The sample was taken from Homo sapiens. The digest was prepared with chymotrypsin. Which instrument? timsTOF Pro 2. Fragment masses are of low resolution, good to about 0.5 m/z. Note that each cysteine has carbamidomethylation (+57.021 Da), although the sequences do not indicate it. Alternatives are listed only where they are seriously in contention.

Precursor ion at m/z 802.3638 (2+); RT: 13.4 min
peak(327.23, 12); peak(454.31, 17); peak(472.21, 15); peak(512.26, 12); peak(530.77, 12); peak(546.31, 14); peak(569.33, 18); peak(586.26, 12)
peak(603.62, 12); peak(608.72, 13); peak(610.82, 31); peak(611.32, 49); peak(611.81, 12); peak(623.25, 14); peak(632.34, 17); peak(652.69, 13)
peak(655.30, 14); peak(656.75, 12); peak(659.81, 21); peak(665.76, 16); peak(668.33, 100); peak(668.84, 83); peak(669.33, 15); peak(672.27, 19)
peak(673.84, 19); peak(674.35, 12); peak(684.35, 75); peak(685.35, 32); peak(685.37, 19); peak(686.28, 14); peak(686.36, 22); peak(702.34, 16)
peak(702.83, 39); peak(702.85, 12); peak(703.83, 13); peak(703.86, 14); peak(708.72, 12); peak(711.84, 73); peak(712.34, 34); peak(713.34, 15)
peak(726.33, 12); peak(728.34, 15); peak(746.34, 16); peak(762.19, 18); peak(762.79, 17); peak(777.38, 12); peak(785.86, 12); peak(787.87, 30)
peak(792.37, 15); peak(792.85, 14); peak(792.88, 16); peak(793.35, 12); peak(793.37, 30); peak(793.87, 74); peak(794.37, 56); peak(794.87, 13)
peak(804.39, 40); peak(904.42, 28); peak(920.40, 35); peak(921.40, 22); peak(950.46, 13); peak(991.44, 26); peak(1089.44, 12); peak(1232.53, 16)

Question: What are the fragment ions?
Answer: 454.31 -> b4; 512.26 -> y4; 569.33 -> b5; 610.82 -> b11++; 668.33 -> b12++; 684.35 -> b6; 685.35 -> b6 isotope; 702.34 -> y12++; 711.84 -> b13++; 793.37 -> parent-H2O++; 904.42 -> b8; 920.40 -> y8; 921.40 -> y8 isotope; 991.44 -> b9

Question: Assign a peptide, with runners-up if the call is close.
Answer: LSPRDDGYSTKDSY - 0.99

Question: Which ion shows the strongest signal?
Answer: mz=668.33; ion=b12++; description=the first 12 residues (LSPRDDGYSTKD), charge 2+

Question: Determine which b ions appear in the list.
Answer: b4, b5, b6, b8, b9, b11, b12 and b13.

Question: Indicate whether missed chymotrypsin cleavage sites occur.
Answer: 2; cleavage was missed after L1 and Y8.

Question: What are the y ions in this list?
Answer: y4, y8 and y12.